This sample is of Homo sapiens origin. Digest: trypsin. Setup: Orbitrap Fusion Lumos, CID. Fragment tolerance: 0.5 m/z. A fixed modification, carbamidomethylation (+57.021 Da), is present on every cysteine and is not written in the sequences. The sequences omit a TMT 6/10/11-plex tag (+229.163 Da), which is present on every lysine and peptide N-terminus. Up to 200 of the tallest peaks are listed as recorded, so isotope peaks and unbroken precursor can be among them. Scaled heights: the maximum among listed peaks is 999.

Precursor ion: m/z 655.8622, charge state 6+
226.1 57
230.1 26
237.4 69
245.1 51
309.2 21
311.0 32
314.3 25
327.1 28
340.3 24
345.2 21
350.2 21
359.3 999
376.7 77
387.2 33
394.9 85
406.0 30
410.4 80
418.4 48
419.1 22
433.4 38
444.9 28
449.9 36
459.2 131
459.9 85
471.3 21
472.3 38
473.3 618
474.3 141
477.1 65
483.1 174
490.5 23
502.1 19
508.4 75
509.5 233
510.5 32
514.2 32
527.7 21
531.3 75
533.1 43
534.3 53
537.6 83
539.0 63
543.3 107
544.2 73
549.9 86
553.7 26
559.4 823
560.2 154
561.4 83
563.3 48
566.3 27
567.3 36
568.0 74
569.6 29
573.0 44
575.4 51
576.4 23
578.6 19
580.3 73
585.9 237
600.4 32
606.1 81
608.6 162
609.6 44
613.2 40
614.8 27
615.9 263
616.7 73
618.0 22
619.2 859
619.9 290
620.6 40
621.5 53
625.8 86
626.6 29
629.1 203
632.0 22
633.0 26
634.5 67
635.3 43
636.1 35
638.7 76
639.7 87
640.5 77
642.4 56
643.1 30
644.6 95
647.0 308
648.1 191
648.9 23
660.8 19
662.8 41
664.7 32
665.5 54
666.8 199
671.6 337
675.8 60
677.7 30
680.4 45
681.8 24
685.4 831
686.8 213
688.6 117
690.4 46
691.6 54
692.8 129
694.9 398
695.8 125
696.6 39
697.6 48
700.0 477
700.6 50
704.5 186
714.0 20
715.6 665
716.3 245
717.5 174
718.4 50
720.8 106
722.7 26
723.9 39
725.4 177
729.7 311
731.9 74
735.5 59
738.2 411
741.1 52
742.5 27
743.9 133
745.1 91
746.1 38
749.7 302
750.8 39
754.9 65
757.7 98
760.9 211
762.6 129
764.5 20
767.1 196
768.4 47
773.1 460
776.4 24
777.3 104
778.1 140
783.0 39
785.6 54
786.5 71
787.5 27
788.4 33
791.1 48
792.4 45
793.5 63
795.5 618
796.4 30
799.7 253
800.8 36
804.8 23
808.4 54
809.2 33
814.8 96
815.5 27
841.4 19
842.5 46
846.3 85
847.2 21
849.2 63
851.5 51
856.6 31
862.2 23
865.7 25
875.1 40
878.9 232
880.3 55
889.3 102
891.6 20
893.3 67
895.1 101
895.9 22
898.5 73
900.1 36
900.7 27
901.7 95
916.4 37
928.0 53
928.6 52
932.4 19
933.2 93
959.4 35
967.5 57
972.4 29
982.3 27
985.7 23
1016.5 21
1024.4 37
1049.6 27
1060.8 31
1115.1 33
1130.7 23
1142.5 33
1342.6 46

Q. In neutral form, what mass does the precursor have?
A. 3929.130 Da, obtained as 6 × (m/z − 1.00728).

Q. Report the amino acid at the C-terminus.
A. Lysine (K).

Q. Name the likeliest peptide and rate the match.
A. KYTLPPGVDPTQVSSSLSPEGTLTVEAPM(ox)PK
Probability correct: 99%

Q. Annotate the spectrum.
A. 473.3 y2+ | 788.4 y5+ | 394.9 y5++ | 1016.5 y7+ | 615.9 y9++ | 694.9 y11++ | 483.1 b4++ | 608.6 b7++ | 715.6 b9++ | 814.8 b11++ | 559.4 a1+ | 359.3 y4++ or y1-NH3+ | 474.3 y2+ 13C